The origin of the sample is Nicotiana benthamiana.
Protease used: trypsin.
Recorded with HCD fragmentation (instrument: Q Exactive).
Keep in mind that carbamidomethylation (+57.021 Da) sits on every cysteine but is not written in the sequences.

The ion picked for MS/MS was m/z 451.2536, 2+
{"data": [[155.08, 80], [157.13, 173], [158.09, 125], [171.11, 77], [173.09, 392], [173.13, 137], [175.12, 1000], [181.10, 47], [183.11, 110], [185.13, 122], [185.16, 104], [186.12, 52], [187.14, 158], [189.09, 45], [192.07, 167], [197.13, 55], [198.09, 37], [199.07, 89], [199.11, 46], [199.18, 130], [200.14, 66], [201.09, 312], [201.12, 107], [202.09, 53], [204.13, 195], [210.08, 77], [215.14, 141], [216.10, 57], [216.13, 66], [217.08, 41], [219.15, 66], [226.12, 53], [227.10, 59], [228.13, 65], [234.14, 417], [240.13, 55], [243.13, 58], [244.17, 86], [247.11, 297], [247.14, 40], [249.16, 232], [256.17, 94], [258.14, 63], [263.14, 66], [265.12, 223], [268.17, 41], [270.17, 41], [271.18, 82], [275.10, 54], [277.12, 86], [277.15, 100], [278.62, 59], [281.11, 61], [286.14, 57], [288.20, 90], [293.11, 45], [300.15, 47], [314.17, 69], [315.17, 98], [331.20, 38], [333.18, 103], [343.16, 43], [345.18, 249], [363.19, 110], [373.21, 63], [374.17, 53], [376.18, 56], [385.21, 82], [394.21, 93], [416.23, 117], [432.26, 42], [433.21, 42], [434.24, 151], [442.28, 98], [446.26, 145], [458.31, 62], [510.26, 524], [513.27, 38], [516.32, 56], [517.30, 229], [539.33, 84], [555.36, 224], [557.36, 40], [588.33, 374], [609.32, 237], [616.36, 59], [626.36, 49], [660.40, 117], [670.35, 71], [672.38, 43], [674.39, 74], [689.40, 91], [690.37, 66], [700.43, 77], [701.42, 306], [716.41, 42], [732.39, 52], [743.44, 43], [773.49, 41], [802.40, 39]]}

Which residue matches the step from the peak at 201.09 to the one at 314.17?
That is a gap of 113.08, so it matches leucine or isoleucine (L/I) (residue mass 113.08).

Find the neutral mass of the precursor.
The expression (m/z − 1.00728) × 2 evaluates to 900.493 Da.

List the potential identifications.
AEIAALEGK
Confidence: very strong, 99%
Alternative assignments: nothing close

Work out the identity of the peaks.
a2: 173.09
y2-H2O: 186.12
b2: 201.09
y2: 204.13
b3: 314.17
y3-H2O: 315.17
y3: 333.18
b4: 385.21
y4: 446.26
y5: 517.30
y6: 588.33
y7: 701.42

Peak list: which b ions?
b2, b3 and b4.

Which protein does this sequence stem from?
Peroxisomal nicotinamide adenine dinucleotide carrier-like (LOC104211458, A0A1U7UXB5, Nicotiana sylvestris), residues 92 to 100 (not unique: other genes encoding it, 2).

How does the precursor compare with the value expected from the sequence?
m/z calculated: 451.2531. Resulting error: +1.1 ppm.